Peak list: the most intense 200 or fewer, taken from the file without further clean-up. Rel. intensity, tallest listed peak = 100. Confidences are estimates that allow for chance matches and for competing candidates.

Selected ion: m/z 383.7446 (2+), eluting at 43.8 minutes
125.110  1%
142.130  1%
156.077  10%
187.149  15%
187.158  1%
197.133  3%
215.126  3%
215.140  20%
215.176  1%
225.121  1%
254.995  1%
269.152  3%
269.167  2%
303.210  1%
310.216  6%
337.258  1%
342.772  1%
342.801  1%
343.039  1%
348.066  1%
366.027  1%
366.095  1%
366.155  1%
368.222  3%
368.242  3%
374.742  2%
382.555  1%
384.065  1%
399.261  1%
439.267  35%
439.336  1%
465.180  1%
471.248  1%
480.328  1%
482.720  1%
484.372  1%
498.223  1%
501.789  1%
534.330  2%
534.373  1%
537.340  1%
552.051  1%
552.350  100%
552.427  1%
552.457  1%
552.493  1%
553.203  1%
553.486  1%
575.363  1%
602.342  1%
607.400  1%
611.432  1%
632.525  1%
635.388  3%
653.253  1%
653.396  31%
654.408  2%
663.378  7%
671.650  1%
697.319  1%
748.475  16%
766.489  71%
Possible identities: {"LTIAVLH": "99%"}
Formula: C36H63N9O9 | Monoisotopic mass: 765.4749 Da | Precursor error: -0.3 ppm | Matched intensity: 58% | Cleavages seen: 5 of 6 | Measured neutral mass: 765.475 Da
Assignments: y1 (156.08) | b2 (215.14) | b3-H2O (310.22) | y3 (368.22) | precursor-H2O^2 (374.74) | b4 (399.26) | y4 (439.27) | y5 (552.35) | y6-H2O (635.39) | y6 (653.40)

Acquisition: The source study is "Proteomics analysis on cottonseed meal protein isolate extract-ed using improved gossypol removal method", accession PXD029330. Species sampled: Gossypium hirsutum. The sample: material: cottonseed meal protein isolate; treatment: gossypol removal (phosphoric acid in ethanol). Digestion was done with trypsin. Run on TripleTOF 6600.